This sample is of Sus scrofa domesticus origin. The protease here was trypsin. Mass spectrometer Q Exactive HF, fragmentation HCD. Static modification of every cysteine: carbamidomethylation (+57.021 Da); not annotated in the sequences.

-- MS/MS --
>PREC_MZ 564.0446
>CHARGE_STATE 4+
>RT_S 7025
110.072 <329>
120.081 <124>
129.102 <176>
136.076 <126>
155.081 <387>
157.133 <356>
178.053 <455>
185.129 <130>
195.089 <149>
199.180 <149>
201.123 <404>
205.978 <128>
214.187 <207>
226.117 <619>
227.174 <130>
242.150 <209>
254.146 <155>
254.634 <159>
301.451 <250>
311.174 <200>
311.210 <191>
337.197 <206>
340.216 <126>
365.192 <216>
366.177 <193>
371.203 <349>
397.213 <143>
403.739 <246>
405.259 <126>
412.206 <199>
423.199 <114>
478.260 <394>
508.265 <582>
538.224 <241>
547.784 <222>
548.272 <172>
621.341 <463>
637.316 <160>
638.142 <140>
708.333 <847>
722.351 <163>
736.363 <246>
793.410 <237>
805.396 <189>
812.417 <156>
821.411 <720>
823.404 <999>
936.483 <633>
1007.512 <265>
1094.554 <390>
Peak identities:
371.203,y3 +AH(+15.99)K
508.265,y4 +H
254.634,y4^2
621.341,y5 +L
311.174,y5^2
736.363,y6 +D
823.404,y7 +S
412.206,y7^2
936.483,y8 +L
1007.512,y9 +A
1094.554,y10 +S
547.784,y10^2
478.260,y14^3
365.192,b4
708.333,b7 +LDD
821.411,b8 +L
129.102,y1-18
805.396,y7-18
337.197,a4
155.081,PG internal
157.133,AL-28 internal
185.129,AL internal
195.089,GH internal
201.123,LS internal
226.117,PGA internal
242.150,GAL internal
366.177,HLD internal
423.199,GHLD internal
110.072,immonium H
Peptide candidates:
1) AVGHLDDLPGALSALSDLHAH(+15.99)K, moderate
2) AVGHLDDLPGALSALSDLH(+15.99)AHK, very low
The doubt is over which residue is modified.
Precursor neutral mass: 2252.149 Da